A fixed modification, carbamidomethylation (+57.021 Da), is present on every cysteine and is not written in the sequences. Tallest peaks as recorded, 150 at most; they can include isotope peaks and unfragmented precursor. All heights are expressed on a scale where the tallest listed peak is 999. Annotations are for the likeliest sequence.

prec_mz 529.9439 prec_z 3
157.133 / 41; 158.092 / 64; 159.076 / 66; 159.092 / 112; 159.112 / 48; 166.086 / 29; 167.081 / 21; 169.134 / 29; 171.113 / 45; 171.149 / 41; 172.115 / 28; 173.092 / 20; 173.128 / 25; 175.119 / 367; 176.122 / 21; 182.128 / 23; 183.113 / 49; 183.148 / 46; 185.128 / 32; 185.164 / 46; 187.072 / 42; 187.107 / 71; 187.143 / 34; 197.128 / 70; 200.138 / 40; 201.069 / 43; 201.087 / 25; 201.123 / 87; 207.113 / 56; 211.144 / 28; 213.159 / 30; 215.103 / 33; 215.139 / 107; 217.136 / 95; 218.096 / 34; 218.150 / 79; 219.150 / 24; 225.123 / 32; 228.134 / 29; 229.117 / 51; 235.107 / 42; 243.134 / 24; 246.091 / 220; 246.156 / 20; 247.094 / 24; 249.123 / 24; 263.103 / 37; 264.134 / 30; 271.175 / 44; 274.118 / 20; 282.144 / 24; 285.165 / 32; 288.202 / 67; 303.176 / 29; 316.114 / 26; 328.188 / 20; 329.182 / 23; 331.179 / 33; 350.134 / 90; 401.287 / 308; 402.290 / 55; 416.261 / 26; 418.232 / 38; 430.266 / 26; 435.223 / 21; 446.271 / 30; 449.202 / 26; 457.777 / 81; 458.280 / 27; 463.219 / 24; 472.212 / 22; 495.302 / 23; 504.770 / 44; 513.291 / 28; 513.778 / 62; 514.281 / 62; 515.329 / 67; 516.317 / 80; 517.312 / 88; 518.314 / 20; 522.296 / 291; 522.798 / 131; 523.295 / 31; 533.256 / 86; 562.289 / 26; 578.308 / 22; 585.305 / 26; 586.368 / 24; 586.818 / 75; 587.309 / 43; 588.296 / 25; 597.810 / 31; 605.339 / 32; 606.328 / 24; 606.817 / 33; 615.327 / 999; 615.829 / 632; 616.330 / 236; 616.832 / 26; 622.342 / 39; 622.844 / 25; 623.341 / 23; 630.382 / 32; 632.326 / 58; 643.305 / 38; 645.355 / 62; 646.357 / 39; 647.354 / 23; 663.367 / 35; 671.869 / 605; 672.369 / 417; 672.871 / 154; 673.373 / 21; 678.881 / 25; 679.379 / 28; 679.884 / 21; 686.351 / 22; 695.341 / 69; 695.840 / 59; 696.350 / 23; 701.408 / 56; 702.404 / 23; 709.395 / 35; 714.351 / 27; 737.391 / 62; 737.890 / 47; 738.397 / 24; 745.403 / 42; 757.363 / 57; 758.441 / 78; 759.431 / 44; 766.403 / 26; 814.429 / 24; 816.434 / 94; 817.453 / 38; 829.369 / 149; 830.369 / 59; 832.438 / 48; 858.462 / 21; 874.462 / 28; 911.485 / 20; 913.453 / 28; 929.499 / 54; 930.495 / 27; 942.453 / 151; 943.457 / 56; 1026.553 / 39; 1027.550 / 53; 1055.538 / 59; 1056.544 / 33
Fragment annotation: y1 175.12; y2 288.20; y3 401.29; y4 516.32; y5 645.36; y6 758.44; y7^2 457.78; y8^2 522.30; y9^2 586.82; y10^2 615.33; y11^2 671.87; y12^2 737.39; b3 246.09; y1-NH3 158.09; y2-NH3 271.18; y8-NH3 1026.55; y8-H2O^2 513.29; y8-NH3^2 513.78; y9-NH3^2 578.31; y10-H2O^2 606.33; y10-NH3^2 606.82; a3 218.10; int(GE-CO) 159.08; int(LG) 171.11; int(GE) 187.07; int(DL-CO) 201.12; int(LE-CO) 215.14; int(LE-H2O) 225.12; int(DL) 229.12; int(LE) 243.13; int(GEE) 316.11; int(GEER) 472.21; y1+i 176.12; b3+i 247.09; y3+i 402.29; y7^2+i 458.28; y8-NH3^2+i 514.28; y8^2+i 522.80; y8^2+2i 523.30; y10^2+i 615.83; y10^2+2i 616.33; y10^2+3i 616.83; y5+i 646.36; y5+2i 647.35; y11^2+i 672.37; y11^2+2i 672.87; y11^2+3i 673.37; y12^2+i 737.89; y12^2+2i 738.40
Top candidate: GGMLGEERLEDLLR
Confidence: 99%
Modified residues: none
Formula: C66H114N20O23S
Theoretical neutral mass: 1586.8086 Da
Precursor mass error: +0.8 ppm
Intensity explained: 60%
Backbone bonds with an ion: 12 of 13
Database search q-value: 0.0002
Species: Ruegeria pomeroyi
Residues whose order the peaks leave open: none
Probably mixed in: VSFDLPPSLVDAEAK (3+), giving b2 187.11; y2 218.15; y4 418.23; b4 449.20; y5 533.26; b5 562.29; y6 632.33; y8 832.44; y9 929.50

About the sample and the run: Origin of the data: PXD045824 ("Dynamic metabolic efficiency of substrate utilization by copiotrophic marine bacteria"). The study's record names Alteromonas macleodii and Ruegeria pomeroyi DSS-3. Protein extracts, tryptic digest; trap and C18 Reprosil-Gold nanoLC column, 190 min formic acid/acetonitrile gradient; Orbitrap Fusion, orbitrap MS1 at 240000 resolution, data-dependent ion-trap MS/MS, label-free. Sample details: strain: DSS-3; material: cells; medium: glucose + acetate. Cleaved with trypsin. Mass spectrometer: Orbitrap Fusion.